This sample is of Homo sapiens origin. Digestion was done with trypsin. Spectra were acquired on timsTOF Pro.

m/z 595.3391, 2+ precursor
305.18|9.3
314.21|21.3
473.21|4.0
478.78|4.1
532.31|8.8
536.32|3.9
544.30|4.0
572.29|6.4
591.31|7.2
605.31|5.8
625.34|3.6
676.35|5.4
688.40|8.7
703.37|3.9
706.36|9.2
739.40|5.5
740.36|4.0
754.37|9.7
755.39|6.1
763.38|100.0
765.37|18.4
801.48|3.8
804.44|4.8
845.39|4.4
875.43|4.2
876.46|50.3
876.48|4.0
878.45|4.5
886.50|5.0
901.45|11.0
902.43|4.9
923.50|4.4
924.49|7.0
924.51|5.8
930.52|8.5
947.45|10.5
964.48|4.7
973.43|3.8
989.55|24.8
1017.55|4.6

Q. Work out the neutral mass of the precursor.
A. 1188.664 Da, obtained as 2 × (m/z − 1.00728).

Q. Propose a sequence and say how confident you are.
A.
1. SLLIGC[Propionamide]QVTGK	99%

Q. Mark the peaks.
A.
305.18	y3+
314.21	b3+
532.31	y5+
706.36	y6+
763.38	y7+
876.46	y8+
989.55	y9+

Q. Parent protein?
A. ATP-sensitive inward rectifier potassium channel 10 (KCNJ10, P78508), residues 206 to 216.

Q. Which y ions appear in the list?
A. y3, y5, y6, y7, y8 and y9.

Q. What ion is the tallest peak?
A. m/z 763.38 = y7+; the last 7 residues (GCQVTGK), charge 1+.

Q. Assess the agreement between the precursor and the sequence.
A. Theoretical m/z = 595.3341, thus error = +8.4 ppm.